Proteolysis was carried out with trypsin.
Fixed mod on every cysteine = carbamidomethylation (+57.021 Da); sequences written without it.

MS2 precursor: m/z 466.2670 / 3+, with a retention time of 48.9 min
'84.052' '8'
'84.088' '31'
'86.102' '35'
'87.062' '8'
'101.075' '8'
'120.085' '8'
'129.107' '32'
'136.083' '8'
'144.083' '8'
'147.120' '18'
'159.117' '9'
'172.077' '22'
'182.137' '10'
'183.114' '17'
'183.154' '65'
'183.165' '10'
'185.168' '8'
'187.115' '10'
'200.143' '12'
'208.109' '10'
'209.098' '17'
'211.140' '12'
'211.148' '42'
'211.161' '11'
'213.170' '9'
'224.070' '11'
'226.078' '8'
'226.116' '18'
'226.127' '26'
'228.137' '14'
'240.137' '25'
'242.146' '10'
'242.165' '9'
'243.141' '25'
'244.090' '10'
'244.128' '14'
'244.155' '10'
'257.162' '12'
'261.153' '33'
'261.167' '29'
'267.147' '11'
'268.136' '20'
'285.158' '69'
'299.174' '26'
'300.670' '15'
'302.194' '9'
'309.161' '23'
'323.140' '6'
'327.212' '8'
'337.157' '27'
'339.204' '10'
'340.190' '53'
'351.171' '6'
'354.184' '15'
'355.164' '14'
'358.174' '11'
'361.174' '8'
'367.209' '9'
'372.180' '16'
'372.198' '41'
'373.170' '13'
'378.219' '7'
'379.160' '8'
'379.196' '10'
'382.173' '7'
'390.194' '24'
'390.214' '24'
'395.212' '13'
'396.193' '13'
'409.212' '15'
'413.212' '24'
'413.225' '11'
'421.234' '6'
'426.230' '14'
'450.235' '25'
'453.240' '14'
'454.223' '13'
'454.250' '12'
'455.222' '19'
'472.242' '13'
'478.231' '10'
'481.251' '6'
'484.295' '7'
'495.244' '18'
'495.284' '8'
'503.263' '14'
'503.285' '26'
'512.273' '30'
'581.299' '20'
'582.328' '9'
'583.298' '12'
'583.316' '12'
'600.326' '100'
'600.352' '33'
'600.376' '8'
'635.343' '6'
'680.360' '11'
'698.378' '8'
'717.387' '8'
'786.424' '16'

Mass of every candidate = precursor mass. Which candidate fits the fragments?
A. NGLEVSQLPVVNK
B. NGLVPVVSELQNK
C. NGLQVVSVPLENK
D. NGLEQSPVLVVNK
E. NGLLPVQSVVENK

C, NGLQVVSVPLENK. Counting the matched b and y ions gives 3 for A, 4 for B, 11 for C, 3 for D and 5 for E.

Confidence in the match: very high, 99%
What each peak is: y5 at 600.326; b3 at 285.158; int PLE at 340.190; y2 at 261.153; b5 at 512.273; y4 at 503.285; int GLQ at 299.174; y4-H2O++ at 243.141; b4 at 413.212; y3 at 390.194; b2 at 172.077; b3-NH3 at 268.136; b5-NH3 at 495.244; y7 at 786.424; y3-H2O at 372.180; y5++ at 300.670; y2-NH3 at 244.128; y3-NH3 at 373.170; b4-NH3 at 396.193; int PLEN at 454.223; b4-H2O at 395.212; y5-NH3 at 583.316; a3 at 257.162; b7-H2O at 680.360; b3-H2O at 267.147; y5-H2O at 582.328; b7 at 698.378; y9-NH3++ at 484.295